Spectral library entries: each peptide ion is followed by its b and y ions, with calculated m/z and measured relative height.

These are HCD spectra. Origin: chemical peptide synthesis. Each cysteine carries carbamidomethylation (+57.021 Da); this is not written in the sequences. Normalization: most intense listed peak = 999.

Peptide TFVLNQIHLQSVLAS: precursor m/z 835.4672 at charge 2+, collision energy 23
177.087	150	y2
249.123	366	b2
290.171	466	y3
348.192	400	b3
389.239	67	y4
461.276	133	b4
476.271	100	y5
575.319	67	b5
597.835	200	b10^2
604.330	33	y6
641.351	733	b11^2
661.875	17	y12^2
690.885	866	b12^2
703.377	83	b6
711.409	33	y13^2
717.414	83	y7
747.427	999	b13^2
782.946	533	b14^2
816.461	67	b7
854.473	100	y8
953.520	33	b8
967.557	67	y9
1066.604	67	b9
1095.616	50	y10
1194.663	216	b10
1209.659	133	y11
1281.695	100	b11
1322.743	83	y12
1380.763	333	b12
1421.811	33	y13
1493.848	67	b13

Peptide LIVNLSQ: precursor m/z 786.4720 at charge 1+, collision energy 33
147.076	220	y1
227.175	999	b2
234.108	719	y2
326.244	280	b3
347.193	180	y3
440.287	759	b4
461.235	90	y4
553.371	280	b5
560.304	70	y5
640.403	60	b6

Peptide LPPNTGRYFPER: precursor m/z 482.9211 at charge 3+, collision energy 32
175.119	70	y1
211.144	40	b2
401.214	20	y3
513.262	20	y8^2
570.283	70	y9^2
618.810	999	y10^2
667.336	130	y11^2
711.346	10	y5

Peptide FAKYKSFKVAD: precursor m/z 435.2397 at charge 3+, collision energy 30
134.045	569	y1
205.082	390	y2
219.113	190	b2
304.150	60	y3
319.687	140	b5^2
333.676	50	y6^2
347.208	80	b3
363.203	270	b6^2
397.724	50	y7^2
432.245	270	y4
479.256	120	y8^2
500.784	100	b8^2
510.271	180	b4
543.303	529	y9^2
550.319	80	b9^2
578.822	999	y10^2
579.314	799	y5
585.837	120	b10^2
638.366	70	b5
666.346	250	y6
725.398	40	b6
794.441	160	y7
957.504	180	y8

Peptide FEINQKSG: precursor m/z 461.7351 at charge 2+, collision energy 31
163.071	150	y2
277.118	999	b2
291.166	440	y3
419.225	200	y4
533.268	410	y5
646.352	480	y6
775.394	170	y7

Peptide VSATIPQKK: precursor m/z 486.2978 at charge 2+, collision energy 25
147.113	80	y1
187.108	370	b2
258.145	40	b3
275.208	50	y2
307.205	10	y5^2
357.729	40	y6^2
359.193	130	b4
393.248	609	y7^2
403.266	10	y3
436.764	999	y8^2
472.277	90	b5
500.319	959	y4
613.403	190	y5
714.451	330	y6
785.488	480	y7
872.520	300	y8

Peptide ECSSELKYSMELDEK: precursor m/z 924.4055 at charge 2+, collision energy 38
147.113	816	y1
276.155	999	y2
290.081	605	b2
377.113	113	b3
391.182	619	y3
464.145	141	b4
504.266	408	y4
593.187	183	b5
633.309	239	y5
764.349	310	y6
851.382	591	y7
997.430	211	b8
1014.445	492	y8
1142.540	253	y9
1255.624	155	y10

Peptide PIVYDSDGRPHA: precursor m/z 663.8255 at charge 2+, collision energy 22
211.144	999	b2
310.213	729	b3
324.167	260	y3
473.276	140	b4
509.223	70	y9^2
537.289	320	y5
558.757	649	y10^2
588.303	180	b5
615.299	160	y11^2
619.302	410	b11^2
652.316	100	y6
739.348	360	y7
790.362	180	b7
854.375	400	y8
1003.484	150	b9
1017.438	889	y9
1116.507	669	y10
1229.591	80	y11

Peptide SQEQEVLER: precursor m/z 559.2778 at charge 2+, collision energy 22
175.119	100	y1
216.098	889	b2
304.162	160	y2
345.140	240	b3
417.246	290	y3
451.733	60	y7^2
473.199	90	b4
515.762	80	y8^2
516.314	190	y4
602.242	90	b5
645.357	270	y5
701.310	80	b6
773.415	380	y6
814.394	40	b7
902.458	999	y7
943.437	30	b8

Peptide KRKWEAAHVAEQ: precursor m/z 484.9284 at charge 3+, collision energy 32
147.076	310	y1
276.119	20	y2
413.298	10	b3
435.751	30	b7^2
504.280	999	b8^2
553.815	310	b9^2
589.333	280	b10^2
653.854	180	b11^2
728.420	10	b5
799.457	20	b6
870.494	70	b7
1007.553	30	b8